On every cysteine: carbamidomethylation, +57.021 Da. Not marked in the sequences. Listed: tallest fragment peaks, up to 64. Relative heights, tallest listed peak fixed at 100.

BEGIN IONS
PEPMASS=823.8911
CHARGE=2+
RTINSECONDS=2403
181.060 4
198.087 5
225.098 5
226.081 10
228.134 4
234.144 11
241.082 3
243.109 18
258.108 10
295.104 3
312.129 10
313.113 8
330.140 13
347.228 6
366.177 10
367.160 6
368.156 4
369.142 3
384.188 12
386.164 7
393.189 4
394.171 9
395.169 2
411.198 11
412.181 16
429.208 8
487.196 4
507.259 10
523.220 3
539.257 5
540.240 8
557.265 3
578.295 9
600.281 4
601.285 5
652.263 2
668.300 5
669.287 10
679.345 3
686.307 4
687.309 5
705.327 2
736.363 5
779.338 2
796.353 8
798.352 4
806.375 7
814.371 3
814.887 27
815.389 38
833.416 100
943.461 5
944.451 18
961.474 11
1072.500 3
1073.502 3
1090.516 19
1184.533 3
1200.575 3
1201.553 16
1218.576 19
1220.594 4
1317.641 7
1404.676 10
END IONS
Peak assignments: b(2)-H2O 225.098, b(2)-NH3 226.081, internal-VQ 228.134, y(2) 234.144, b(2) 243.109, internal-QE 258.108, b(3)-H2O 312.129, b(3)-NH3 313.113, b(3) 330.140, y(3) 347.228, internal-QEQ-H2O 368.156, internal-QPGT 384.188, internal-QEQ 386.164, b(4)-H2O 411.198, b(4)-NH3 412.181, b(4) 429.208, internal-PGTAC 487.196, y(4) 507.259, b(5)-H2O 539.257, b(5)-NH3 540.240, b(5) 557.265, y(5) 578.295, internal-PGTACL 600.281, b(6)-H2O 668.300, b(6)-NH3 669.287, y(6) 679.345, b(6) 686.307, y(7) 736.363, b(7)-H2O 796.353, b(7) 814.371, precursor-H2O^2+ 814.887, precursor-H2O^2+ iso1 815.389, y(8) 833.416, y(9)-H2O 943.461, y(9)-NH3 944.451, y(9) 961.474, y(10)-H2O 1072.500, y(10)-H2O iso1 1073.502, y(10) 1090.516, y(11)-H2O 1200.575, y(11)-NH3 1201.553, y(11) 1218.576, y(12) 1317.641, y(13) 1404.676
Best match: QNSVQEQPGTACLSK (firm, 99%)
PTMs: only the fixed ones
Molecular formula: C66H111N21O26S
Matched intensity: 86%
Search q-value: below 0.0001
Order not shown by the fragments: Q1-N2, S14-K15

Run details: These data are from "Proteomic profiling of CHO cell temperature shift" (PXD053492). In terms of species, the sample is from Cricetulus griseus. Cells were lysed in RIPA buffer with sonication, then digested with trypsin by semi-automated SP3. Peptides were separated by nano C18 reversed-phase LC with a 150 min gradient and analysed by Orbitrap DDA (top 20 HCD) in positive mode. Sample conditions: strain: CHO-K1 (monoclonal antibody producing); material: cells; medium: SFM-II; treatment: 37 °C (no shift). Proteolysis was carried out with trypsin. Precursors were fragmented using HCD; instrument: Orbitrap Eclipse.